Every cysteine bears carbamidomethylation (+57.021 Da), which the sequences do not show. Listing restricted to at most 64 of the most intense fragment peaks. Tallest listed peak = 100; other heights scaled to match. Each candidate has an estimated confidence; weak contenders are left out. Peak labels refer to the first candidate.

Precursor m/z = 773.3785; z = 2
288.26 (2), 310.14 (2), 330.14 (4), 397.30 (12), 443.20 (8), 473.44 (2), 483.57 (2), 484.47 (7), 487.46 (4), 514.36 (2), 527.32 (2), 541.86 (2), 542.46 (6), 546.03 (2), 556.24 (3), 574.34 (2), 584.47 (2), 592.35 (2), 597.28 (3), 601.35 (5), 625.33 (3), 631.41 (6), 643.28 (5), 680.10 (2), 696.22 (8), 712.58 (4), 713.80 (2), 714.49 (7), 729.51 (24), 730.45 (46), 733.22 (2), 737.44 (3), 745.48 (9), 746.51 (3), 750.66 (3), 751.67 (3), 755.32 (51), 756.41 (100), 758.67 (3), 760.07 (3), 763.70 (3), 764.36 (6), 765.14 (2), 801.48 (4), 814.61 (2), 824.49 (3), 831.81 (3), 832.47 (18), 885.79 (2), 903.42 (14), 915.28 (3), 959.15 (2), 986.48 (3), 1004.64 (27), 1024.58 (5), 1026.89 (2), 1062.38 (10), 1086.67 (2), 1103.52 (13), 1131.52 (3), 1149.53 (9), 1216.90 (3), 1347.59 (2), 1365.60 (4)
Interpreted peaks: 310.14: y2, 397.30: y3, 484.47: y4, 631.41: y5, 745.48: y6, 832.47: y7, 903.42: y8, 1004.64: y9, 1103.52: y10, 1216.90: y11, 330.14: b3, 443.20: b4, 542.46: b5, 643.28: b6, 714.49: b7, 801.48: b8, 1062.38: b10, 1149.53: b11, 1365.60: b13, 986.48: y9-H2O, 1086.67: y10-NH3, 625.33: b6-H2O, 696.22: b7-H2O, 1131.52: b11-H2O, 1347.59: b13-H2O, 746.51: y6 13C
Top hit: DDVIVTASNFSSER(+6.02)
Confidence in the match: 0.99
Modifications: a heavy SILAC label on R14
Elemental formula: C58[13C]6H102N18O26
Bonds covered: 11 of 13
Protein: GTP-binding protein 1 (Gtpbp1, O08582)
Taxon: Mus musculus

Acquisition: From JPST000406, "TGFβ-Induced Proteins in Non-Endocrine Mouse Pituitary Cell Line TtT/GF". Sample organism: Mus musculus. Experimental condition: strain: TtT/GF; material: cultured cells; silac mix: vehicle (light) and SB431542 TGFβ receptor I inhibitor (heavy); fraction: fraction 1. Digest: trypsin. Spectra from LTQ Orbitrap. The fragment scans are low resolution (about ±0.5 m/z).